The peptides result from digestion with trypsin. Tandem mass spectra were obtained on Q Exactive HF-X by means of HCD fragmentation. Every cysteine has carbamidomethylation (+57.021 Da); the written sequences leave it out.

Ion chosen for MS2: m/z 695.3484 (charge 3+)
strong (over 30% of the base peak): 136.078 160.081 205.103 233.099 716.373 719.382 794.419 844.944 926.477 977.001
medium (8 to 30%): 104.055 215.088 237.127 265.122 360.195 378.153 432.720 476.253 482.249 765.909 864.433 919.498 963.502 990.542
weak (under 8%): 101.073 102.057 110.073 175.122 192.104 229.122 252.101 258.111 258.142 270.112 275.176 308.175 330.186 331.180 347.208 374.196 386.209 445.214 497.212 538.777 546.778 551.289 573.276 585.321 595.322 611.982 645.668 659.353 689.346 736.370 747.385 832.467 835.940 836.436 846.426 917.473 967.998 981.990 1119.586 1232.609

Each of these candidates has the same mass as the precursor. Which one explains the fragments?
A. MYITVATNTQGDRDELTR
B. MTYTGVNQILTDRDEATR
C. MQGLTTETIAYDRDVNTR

The peptide is MTYTGVNQILTDRDEATR (B). b and y ions matched to peaks: 2 for A, 16 for B and 2 for C.

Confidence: firm
Peaks accounted for: {"y(1)": 175.122, "y(3)": 347.208, "y(4)": 476.253, "y(6)": 747.385, "y(6)^2": 374.196, "y(9)^2": 538.777, "y(10)^2": 595.322, "y(11)^2": 659.353, "y(12)^2": 716.373, "y(13)^2": 765.909, "y(14)^2": 794.419, "y(15)^2": 844.944, "y(16)^2": 926.477, "y(17)^2": 977.001, "b(2)": 233.099, "b(4)": 497.212, "y(5)-H2O": 573.276, "y(15)-H2O^2": 835.940, "y(15)-NH3^2": 836.436, "y(16)-H2O^2": 917.473, "y(17)-H2O^2": 967.998, "b(2)-H2O": 215.088, "b(3)-H2O": 378.153, "a(2)": 205.103, "prec-H2O^3": 689.346, "int. TY-CO": 237.127, "int. TY": 265.122, "immonium Q": 101.073, "immonium E": 102.057, "immonium M": 104.055, "immonium Y": 136.078}